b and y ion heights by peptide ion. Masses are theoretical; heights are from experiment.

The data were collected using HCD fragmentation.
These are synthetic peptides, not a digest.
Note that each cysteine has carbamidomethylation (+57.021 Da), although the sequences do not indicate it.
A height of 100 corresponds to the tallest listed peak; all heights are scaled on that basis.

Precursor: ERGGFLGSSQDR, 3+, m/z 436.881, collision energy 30
175.119	22	y1
200.601	1	b4^2
253.122	3	y4^2
286.151	2	b2
290.146	8	y2
296.638	4	y5^2
330.677	1	b6^2
400.194	10	b4
418.204	20	y3
505.237	36	y4
547.262	100	b5
592.269	28	y5
649.290	63	y6
660.346	14	b6
717.368	19	b7
762.374	2	y7
804.400	3	b8

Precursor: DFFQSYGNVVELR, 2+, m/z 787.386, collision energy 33
175.119	16	y1
263.103	56	b2
288.203	23	y2
410.171	15	b3
417.246	21	y3
516.314	24	y4
538.230	3	b4
582.804	1	y10^2
615.382	11	y5
625.262	4	b5
729.425	11	y6
786.447	67	y7
788.325	1	b6
845.346	1	b7
949.510	50	y8
959.389	1	b8
1036.542	100	y9
1058.458	1	b9
1164.601	31	y10
1311.669	9	y11

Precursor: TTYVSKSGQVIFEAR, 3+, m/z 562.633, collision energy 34
175.119	92	y1
203.103	50	b2
246.156	34	y2
366.166	15	b3
375.199	18	y3
522.267	100	y4
567.817	34	y10^2
611.333	52	y11^2
635.351	81	y5
656.351	9	b12^2
660.867	31	y12^2
734.420	37	y6
742.399	34	y13^2
919.500	56	y8
952.473	11	b9
1006.532	86	y9
1221.659	20	y11

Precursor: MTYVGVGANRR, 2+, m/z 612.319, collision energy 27
175.119	100	y1
233.095	43	b2
365.209	18	y7^2
396.159	85	b3
414.744	51	y8^2
495.227	19	b4
496.275	96	y9^2
546.799	59	y10^2
552.249	16	b5
573.322	57	y5
729.411	70	y7
828.480	15	y8
991.543	19	y9
1049.520	26	b10

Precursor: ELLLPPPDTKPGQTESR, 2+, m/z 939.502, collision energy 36
175.119	8	y1
243.134	91	b2
262.151	19	y2
356.218	39	b3
608.302	13	y11^2
656.828	100	y12^2
705.355	39	y13^2
774.374	60	y7
1003.517	44	y9
1118.544	10	y10
1215.596	33	y11
1312.649	28	y12
1409.702	60	y13